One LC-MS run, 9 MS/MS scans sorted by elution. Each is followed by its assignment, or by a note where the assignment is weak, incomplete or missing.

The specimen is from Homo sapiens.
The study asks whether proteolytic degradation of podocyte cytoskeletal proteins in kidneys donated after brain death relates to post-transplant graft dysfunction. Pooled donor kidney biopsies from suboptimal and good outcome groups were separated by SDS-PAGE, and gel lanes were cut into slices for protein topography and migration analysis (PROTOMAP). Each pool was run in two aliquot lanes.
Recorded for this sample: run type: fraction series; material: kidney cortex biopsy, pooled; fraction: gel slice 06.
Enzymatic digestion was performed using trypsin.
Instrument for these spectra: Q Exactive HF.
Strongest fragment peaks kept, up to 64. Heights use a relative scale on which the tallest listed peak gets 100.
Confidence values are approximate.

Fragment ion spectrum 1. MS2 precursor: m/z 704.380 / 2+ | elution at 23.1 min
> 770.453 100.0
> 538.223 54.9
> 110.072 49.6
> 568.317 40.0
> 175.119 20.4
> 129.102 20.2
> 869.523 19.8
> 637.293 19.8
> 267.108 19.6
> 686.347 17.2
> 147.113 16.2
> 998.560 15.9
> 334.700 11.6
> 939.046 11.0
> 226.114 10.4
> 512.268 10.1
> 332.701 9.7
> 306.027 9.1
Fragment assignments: 147.113 = y1 +K | 770.453 = y6 | 869.523 = y7 +V | 998.560 = y8 +E | 568.317 = y9++ +H | 538.223 = b5 | 637.293 = b6 +V | 129.102 = y1-H2O | 267.108 = int. EH | 110.072 = immonium H
Best candidate: AAEHEVPLQERK via the M+1 peak, strong
Modified residues: none

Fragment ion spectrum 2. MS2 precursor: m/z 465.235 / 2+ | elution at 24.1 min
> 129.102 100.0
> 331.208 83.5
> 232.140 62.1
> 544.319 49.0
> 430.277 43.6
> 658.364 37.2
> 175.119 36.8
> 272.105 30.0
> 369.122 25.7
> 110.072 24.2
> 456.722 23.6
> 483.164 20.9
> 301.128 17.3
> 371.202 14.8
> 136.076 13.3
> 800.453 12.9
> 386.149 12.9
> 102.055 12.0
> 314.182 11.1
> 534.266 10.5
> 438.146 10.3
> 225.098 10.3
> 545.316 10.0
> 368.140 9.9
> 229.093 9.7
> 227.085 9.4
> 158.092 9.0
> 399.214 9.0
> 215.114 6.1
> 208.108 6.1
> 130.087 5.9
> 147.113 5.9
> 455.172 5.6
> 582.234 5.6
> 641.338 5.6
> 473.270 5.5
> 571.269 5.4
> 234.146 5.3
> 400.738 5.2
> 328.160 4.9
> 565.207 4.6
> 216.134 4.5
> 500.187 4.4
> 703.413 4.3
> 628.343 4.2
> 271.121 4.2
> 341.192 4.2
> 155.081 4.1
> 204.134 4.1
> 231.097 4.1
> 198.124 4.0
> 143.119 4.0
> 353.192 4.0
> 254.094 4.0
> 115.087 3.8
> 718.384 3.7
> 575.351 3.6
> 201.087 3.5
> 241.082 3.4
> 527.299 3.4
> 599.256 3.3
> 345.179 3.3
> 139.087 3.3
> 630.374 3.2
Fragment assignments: 175.119 = y1 +R | 232.140 = y2 +G | 331.208 = y3 +V | 430.277 = y4 +V | 544.319 = y5 +N | 658.364 = y6 +N | 272.105 = b2 +C(pyrocam)K | 386.149 = b3 +N | 500.187 = b4 +N | 599.256 = b5 +V | 158.092 = y1-NH3 | 215.114 = y2-NH3 | 314.182 = y3-NH3 | 641.338 = y6-NH3 | 254.094 = b2-H2O | 368.140 = b3-H2O | 369.122 = b3-NH3 | 483.164 = b4-NH3 | 582.234 = b5-NH3 | 456.722 = prec-NH3++ | 229.093 = int. NN | 328.160 = int. NNV
Best candidate: C(pyrocam)KNNVVGR, moderate

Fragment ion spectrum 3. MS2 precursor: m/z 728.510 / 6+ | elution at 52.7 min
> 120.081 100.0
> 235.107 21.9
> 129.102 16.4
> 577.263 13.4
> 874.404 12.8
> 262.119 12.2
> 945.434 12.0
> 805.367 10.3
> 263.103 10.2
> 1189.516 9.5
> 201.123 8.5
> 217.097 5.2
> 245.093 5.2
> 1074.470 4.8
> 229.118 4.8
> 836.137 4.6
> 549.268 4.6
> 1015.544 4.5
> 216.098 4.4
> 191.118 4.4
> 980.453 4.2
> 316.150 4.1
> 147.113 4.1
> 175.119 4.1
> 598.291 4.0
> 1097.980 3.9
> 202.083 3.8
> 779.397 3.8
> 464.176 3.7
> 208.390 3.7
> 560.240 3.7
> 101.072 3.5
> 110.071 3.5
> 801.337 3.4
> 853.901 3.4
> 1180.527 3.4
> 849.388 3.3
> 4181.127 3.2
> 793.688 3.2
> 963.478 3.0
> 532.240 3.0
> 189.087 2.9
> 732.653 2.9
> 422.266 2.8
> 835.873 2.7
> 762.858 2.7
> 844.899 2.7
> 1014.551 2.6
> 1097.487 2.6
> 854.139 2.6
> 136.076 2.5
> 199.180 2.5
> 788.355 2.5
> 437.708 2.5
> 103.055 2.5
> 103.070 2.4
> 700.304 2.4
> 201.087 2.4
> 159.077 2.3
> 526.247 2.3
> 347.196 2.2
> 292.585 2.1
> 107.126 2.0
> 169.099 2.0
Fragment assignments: 147.113 = y1 +K | 347.196 = y3 +AE | 598.291 = y5 +NH | 874.404 = y7 +FE | 437.708 = y7++ | 945.434 = y8 +A | 1074.470 = y9 +E | 801.337 = y14++ | 1097.487 = y19++ | 1189.516 = y21++ +PS | 262.119 = b2 +FN | 464.176 = b4 +SD | 577.263 = b5 +L | 805.367 = b7 +ID | 129.102 = y1-H2O | 1180.527 = y21-H2O++ | 245.093 = b2-NH3 | 560.240 = b5-NH3 | 788.355 = b7-NH3 | 549.268 = a5 | 159.077 = int. AS | 189.087 = int. ST | 201.087 = int. AE | 201.123 = int. DL-CO | 202.083 = int. NS | 216.098 = int. SQ | 229.118 = int. DL | 235.107 = int. DF-CO | 263.103 = int. DF | 316.150 = int. SDL | 101.072 = immonium Q | 110.071 = immonium H | 120.081 = immonium F | 1097.980 = y19++ 13C
Best candidate: FNSDLIDFASTSQAFNKVPSPHETKPDEDAEAFENHAEK via the M+3 peak, moderate; FNSDLIDFASTSQAFN(deam)KVPSPHETKPDEDAEAFENHAEK via the M+2 peak, very weak
The extra dalton could be deamidation or an isotope peak.

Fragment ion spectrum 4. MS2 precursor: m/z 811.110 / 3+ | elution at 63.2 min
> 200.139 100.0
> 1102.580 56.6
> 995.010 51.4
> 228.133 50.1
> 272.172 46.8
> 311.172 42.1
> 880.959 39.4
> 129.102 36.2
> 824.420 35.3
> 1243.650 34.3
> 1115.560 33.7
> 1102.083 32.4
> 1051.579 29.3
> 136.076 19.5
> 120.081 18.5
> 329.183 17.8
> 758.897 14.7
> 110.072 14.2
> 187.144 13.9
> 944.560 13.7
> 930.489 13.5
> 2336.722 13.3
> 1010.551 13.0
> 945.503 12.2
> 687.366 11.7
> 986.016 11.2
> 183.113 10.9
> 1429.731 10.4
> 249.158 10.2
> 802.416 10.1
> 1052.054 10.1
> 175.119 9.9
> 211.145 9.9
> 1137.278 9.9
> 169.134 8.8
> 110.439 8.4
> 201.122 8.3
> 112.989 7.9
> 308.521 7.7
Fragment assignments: 175.119 = y1 +R | 272.172 = y2 +P | 687.366 = y6 | 1115.560 = y10 | 1243.650 = y11 +K | 758.897 = y14++ +SSV | 824.420 = y15++ +M | 880.959 = y16++ +L | 930.489 = y17++ +V | 995.010 = y18++ +E | 1051.579 = y19++ +I | 1102.083 = y20++ +T | 228.133 = b2 +NL | 329.183 = b3 +T | 986.016 = y18-H2O++ | 311.172 = b3-H2O | 200.139 = a2 | 1102.580 = y20++ 13C
Best candidate: NLTIEVLMSSVKEEVASAKEPR via the M+1 peak, very strong
Modified residues: none

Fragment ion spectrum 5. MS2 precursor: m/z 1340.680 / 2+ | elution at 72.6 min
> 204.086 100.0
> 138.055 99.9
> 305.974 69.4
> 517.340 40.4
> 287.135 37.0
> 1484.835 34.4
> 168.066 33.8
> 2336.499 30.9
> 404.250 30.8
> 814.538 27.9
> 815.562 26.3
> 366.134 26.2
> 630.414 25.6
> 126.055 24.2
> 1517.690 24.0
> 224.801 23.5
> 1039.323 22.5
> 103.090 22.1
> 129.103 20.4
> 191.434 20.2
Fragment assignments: 404.250 = y4 | 630.414 = y6 +IL | 814.538 = y8 +AL | 287.135 = b3 +GTQ | 129.103 = y1-H2O
Best candidate: GTQLMNGTSMSSPNAC(cam)GGIALILSGLK via the M+2 peak, very weak; GTQLMNGTSMSSPN(deam)AC(cam)GGIALILSGLK via the M+1 peak, very weak; GTQLMN(deam)GTSMSSPNAC(cam)GGIALILSGLK via the M+1 peak, very weak
The extra dalton could be deamidation or an isotope peak.

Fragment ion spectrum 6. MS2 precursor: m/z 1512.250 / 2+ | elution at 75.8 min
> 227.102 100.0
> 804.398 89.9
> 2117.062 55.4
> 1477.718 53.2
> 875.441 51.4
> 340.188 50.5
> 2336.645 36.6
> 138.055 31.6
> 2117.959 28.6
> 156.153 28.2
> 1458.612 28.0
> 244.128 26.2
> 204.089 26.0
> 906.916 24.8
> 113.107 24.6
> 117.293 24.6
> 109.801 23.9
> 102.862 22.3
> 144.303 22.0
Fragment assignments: 804.398 = y7 | 875.441 = y8 +A | 1477.718 = y13 | 2117.062 = y20 | 340.188 = int. PEI
Best candidate: GFPEISFQPSSAVVVTWESVAPYQGPSR via the M+1 peak, weak

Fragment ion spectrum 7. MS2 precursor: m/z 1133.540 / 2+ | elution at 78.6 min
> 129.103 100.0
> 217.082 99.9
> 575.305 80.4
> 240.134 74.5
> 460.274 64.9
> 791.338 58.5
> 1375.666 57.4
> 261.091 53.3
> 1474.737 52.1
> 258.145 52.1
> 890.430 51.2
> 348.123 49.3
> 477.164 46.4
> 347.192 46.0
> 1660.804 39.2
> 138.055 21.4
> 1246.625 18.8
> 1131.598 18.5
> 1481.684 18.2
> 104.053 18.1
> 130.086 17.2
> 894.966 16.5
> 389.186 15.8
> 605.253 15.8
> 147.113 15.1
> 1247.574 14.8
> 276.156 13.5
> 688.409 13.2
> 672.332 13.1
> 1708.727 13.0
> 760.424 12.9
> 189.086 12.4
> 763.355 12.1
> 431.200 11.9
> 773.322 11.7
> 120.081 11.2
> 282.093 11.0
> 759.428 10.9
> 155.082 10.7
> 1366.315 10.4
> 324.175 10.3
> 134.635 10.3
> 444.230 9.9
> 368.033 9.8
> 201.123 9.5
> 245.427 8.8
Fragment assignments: 147.113 = y1 +K | 276.156 = y2 +E | 347.192 = y3 +A | 460.274 = y4 +L | 575.305 = y5 +D | 759.428 = y7 +AI | 1131.598 = y10 +IQM | 1246.625 = y11 +D | 1375.666 = y12 +E | 1474.737 = y13 +V | 1660.804 = y14 +W | 894.966 = y15++ +K | 217.082 = b2 +SE | 348.123 = b3 +M | 477.164 = b4 +E | 605.253 = b5 +K | 791.338 = b6 +W | 1247.574 = b10 | 129.103 = y1-H2O | 130.086 = y1-NH3 | 258.145 = y2-H2O | 773.322 = b6-H2O | 189.086 = a2 | 261.091 = int. EM | 389.186 = int. MEK | 444.230 = int. IQMA | 104.053 = immonium M
Best candidate: SEMEKWVEDIQMAIDLAEK via the M+1 peak, very strong
Modified residues: none

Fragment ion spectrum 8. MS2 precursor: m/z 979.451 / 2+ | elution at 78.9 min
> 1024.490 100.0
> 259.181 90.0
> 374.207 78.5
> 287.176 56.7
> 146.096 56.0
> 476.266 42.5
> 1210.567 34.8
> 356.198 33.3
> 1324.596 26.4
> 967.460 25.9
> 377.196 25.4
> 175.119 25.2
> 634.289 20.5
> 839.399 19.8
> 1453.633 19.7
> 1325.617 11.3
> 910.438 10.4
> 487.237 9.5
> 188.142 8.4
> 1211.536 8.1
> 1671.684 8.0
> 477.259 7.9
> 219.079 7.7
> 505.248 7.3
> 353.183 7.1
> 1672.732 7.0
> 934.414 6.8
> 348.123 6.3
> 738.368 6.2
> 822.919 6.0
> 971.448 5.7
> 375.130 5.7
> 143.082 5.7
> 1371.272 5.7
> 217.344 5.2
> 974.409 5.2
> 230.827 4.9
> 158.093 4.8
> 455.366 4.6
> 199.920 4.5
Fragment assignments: 175.119 = y1 +R | 377.196 = y3 +AM | 476.266 = y4 +V | 738.368 = y6 +FD | 839.399 = y7 +T | 910.438 = y8 +A | 967.460 = y9 +G | 1024.490 = y10 +G | 1210.567 = y11 +W | 1324.596 = y12 +N | 1453.633 = y13 +E | 287.176 = b2 +(+26)-LF | 374.207 = b3 +S | 505.248 = b4 +M | 634.289 = b5 +E | 934.414 = b7 +NW | 158.093 = y1-NH3 | 356.198 = b3-H2O | 487.237 = b4-H2O | 974.409 = b8-NH3 | 259.181 = a2 | 219.079 = int. SM | 348.123 = int. SME | 375.130 = int. MEN
Best candidate: (+26)-LFSMENWGGATFDVAMR, strong
Modified residues: an acetaldehyde adduct on the N-terminus

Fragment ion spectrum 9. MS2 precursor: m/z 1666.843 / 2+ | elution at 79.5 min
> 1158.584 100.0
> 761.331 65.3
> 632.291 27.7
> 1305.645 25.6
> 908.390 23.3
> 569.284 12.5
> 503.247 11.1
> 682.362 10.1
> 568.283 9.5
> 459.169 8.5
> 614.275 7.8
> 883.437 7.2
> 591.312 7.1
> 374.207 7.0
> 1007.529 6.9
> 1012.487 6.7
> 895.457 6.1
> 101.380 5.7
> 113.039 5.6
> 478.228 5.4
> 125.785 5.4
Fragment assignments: 478.228 = y4 | 591.312 = y5 +I | 1158.584 = y10 | 1305.645 = y11 +F | 374.207 = b3 +(ac)-LFA | 503.247 = b4 +E | 632.291 = b5 +E | 761.331 = b6 +E | 908.390 = b7 +F | 614.275 = b5-H2O | 459.169 = int. AEEE
Best candidate: (ac)-LFAEEEFLPLDPTQELIFPPELMIMAEK, weak